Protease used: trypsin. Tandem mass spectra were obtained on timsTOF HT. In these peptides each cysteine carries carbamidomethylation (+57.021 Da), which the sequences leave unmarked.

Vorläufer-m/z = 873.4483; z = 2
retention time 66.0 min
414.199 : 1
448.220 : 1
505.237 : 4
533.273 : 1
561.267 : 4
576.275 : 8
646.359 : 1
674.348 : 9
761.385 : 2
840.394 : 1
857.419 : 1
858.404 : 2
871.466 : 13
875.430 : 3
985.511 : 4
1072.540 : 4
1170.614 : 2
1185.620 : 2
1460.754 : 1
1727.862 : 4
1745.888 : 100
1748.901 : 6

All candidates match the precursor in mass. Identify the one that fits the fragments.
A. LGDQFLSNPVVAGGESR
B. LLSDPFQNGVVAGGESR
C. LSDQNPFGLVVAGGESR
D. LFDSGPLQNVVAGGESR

Answer: A (LGDQFLSNPVVAGGESR). Compare the matched b and y ions: 14 for A, 4 for B, 4 for C and 4 for D.

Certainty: 99%
Peak assignments:
414.199 → b4+
448.220 → y4+
505.237 → y5+
533.273 → a5+
561.267 → b5+
576.275 → y6+
646.359 → a6+
674.348 → b6+
761.385 → b7+
857.419 → b8-H2O+
858.404 → b8-NH3+
871.466 → y9+
875.430 → b8+
985.511 → y10+
1072.540 → y11+
1170.614 → b11+
1185.620 → y12+
1460.754 → y14+
1745.888 → prec+